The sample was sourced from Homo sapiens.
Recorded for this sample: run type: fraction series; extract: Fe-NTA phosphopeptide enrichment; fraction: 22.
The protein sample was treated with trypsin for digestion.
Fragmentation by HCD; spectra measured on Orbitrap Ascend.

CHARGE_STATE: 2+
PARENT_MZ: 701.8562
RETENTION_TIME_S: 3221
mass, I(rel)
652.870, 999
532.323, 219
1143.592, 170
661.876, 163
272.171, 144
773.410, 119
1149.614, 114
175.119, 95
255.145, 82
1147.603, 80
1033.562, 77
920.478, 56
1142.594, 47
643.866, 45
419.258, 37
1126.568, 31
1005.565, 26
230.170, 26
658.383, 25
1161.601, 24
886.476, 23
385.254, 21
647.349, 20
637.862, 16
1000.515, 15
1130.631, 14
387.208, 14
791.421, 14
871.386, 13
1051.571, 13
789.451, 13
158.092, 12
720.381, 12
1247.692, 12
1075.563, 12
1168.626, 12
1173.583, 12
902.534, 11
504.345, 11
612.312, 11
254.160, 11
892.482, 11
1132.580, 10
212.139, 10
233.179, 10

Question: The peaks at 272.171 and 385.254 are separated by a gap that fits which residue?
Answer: The gap amounts to 113.083; the matching residue is leucine or isoleucine (L/I) at residue mass 113.084.

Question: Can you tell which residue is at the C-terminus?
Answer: R = arginine.

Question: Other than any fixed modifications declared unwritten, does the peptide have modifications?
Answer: Yes; a TMTpro tag on the N-terminus and phosphorylation on S4.

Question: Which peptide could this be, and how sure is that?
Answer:
- [+304.2071]-NIGS[+79.9663]DFIPR, almost certain, 99%

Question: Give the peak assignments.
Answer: 158.092: y(1)-NH3 | 175.119: y(1) | 254.160: y(2)-H2O | 255.145: y(2)-NH3 | 272.171: y(2) | 385.254: y(3) | 419.258: b(1) | 504.345: a(2) | 532.323: y(4) | 647.349: y(5) | 652.870: p-H3PO4 2+ | 658.383: b(4)-H3PO4 | 773.410: b(5)-H3PO4 | 871.386: b(5) | 886.476: y(8)-H3PO4 | 920.478: b(6)-H3PO4 | 1033.562: b(7)-H3PO4

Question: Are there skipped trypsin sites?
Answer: No site was missed.

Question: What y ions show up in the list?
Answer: y1, y2, y3, y4 and y5.

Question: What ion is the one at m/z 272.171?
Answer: Peak at m/z 272.171, assigned y(2): the last 2 residues (PR), charge 1+.

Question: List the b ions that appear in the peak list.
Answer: b1 and b5.